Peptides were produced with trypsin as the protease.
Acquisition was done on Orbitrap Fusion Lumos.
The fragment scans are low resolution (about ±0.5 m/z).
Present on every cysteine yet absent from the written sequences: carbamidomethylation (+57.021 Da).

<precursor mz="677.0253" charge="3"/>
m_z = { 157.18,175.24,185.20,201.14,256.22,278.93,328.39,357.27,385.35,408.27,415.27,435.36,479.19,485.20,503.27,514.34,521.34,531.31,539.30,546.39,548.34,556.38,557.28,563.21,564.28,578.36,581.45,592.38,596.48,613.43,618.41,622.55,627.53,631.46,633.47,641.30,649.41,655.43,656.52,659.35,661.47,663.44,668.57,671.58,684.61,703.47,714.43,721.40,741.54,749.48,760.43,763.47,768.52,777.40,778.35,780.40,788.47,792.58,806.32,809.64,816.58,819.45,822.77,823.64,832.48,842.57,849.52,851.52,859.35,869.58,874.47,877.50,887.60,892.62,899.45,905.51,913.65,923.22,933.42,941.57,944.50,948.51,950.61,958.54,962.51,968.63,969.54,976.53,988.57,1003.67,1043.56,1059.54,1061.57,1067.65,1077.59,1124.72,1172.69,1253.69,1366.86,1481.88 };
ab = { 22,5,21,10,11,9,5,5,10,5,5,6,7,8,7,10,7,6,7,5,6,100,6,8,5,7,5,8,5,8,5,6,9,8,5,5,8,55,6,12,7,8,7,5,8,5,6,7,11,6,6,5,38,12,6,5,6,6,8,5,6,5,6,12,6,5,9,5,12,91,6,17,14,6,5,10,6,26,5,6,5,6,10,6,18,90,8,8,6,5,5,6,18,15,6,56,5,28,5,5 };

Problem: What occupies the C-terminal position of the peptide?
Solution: R, arginine.

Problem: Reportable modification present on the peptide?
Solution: None.

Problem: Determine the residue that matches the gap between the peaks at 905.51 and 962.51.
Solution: It works out to 57.00, which fits glycine (G) (residue mass 57.02).

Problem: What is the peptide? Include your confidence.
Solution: ALAEYDLEGVVTIVPFHR
Match confidence: 90%
Other possibilities: -

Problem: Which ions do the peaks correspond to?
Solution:
556.38 → y4
869.58 → y7
968.63 → y8
1124.72 → y10
655.43 → y5
768.52 → y6
1253.69 → y11
923.22 → y16 2+
157.18 → a2 or y1-H2O
185.20 → b2
962.51 → b9
1061.57 → b10
877.50 → a8
1067.65 → y9
887.60 → y15 2+
859.35 → b16 2+
256.22 → b3
741.54 → y13 2+
905.51 → b8
385.35 → b4
950.61 → y8-H2O
278.93 → y4 2+
627.53 → y11 2+
563.21 → y10 2+
485.20 → y8 2+
663.44 → b6
969.54 → y8 13C
592.38 → y15 3+
631.46 → b12 2+
539.30 → y4-NH3
435.36 → y7 2+
557.28 → y4 13C
548.34 → b5
656.52 → y5 13C
944.50 → b9-H2O
1043.56 → b10-H2O
1366.86 → y12
175.24 → y1
851.52 → y7-H2O
1481.88 → y13

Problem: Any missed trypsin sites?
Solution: The peptide contains none.

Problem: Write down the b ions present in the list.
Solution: b2, b3, b4, b5, b6, b8, b9, b10, b12 and b16.